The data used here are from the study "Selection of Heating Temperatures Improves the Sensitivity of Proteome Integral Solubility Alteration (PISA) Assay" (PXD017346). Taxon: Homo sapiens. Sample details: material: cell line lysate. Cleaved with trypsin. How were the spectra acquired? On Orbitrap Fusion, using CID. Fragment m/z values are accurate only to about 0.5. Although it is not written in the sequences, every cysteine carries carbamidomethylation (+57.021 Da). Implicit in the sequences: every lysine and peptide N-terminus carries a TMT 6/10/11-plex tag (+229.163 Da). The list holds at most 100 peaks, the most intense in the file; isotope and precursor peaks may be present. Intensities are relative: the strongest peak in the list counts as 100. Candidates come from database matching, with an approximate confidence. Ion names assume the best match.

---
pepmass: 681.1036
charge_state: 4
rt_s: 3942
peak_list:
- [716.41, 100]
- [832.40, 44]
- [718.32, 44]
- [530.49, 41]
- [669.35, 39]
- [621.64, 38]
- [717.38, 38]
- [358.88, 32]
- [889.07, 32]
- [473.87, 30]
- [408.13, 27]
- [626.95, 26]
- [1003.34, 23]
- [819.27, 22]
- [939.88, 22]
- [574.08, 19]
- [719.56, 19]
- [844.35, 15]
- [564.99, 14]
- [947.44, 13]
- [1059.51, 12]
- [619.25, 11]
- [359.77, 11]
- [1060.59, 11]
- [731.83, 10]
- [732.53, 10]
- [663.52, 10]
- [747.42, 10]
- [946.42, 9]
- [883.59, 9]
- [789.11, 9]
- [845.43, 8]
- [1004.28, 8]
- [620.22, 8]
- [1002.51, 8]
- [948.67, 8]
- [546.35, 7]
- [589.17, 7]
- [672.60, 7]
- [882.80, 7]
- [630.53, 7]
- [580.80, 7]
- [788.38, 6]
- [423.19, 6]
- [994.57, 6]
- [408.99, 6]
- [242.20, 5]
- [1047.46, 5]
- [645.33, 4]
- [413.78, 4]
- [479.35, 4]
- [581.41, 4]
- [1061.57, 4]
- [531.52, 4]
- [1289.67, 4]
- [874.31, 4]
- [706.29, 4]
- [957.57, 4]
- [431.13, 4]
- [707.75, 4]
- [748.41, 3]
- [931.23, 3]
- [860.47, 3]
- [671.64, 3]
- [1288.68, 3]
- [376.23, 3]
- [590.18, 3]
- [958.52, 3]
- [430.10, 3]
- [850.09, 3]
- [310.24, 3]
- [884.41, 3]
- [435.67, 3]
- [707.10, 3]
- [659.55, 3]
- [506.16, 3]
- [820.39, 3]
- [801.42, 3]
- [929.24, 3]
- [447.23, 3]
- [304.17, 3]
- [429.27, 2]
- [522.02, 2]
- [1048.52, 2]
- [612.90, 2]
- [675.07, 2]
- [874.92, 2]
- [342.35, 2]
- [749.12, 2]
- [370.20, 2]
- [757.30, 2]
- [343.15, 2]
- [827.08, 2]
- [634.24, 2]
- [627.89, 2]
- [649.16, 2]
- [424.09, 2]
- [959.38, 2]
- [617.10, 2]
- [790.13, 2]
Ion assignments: 423.19 (y3) | 619.25 (y5) | 716.41 (y6) | 358.88 (y6^2) | 844.35 (y7) | 957.57 (y8) | 731.83 (y12^2) | 788.38 (y13^2) | 832.40 (y14^2) | 1002.51 (y17^2) | 718.32 (b4) | 408.13 (b5^2) | 946.42 (b6) | 473.87 (b6^2) | 1059.51 (b7) | 530.49 (b7^2) | 819.27 (b12^2) | 939.88 (b14^2) | 1003.34 (b15^2) | 304.17 (y2-H2O) | 424.09 (y3 M+1) | 717.38 (y6 M+1) | 845.43 (y7 M+1) | 958.52 (y8 M+1)
Peptide: LSCQPMLSLDDFQLQPPVTFR
Certainty: near certain, 99%
Cleavages seen: 12 of 20
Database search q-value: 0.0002
Source protein: Nucleoplasmin-3 (NPM3, O75607)
Location: 103-123